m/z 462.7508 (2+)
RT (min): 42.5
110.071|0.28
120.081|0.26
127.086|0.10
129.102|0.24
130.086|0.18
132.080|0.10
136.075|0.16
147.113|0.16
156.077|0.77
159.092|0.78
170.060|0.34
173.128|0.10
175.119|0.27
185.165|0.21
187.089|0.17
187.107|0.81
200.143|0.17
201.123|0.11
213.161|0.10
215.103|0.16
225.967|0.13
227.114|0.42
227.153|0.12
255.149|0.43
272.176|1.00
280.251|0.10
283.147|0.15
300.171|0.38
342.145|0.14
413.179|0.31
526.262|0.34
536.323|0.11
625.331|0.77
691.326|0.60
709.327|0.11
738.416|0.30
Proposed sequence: WLVIADAH (confidence 99%)
Calculated mass: 923.4865 Da; Precursor error: +0.6 ppm; Explained intensity: 53%; Cleavages seen: 7 of 7; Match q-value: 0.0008
Identified fragments: 110.071 is immonium H; 156.077 is y1; 159.092 is immonium W; 185.165 is internal LV-CO; 213.161 is internal LV; 227.114 is y2; 272.176 is a2; 300.171 is b2; 342.145 is y3; 413.179 is y4; 526.262 is y5; 625.331 is y6; 738.416 is y7

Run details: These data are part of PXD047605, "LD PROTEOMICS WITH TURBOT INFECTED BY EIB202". The specimen is from Scophthalmus maximus. enzyme=trypsin. Run on Q Exactive HF, fragmented with HCD.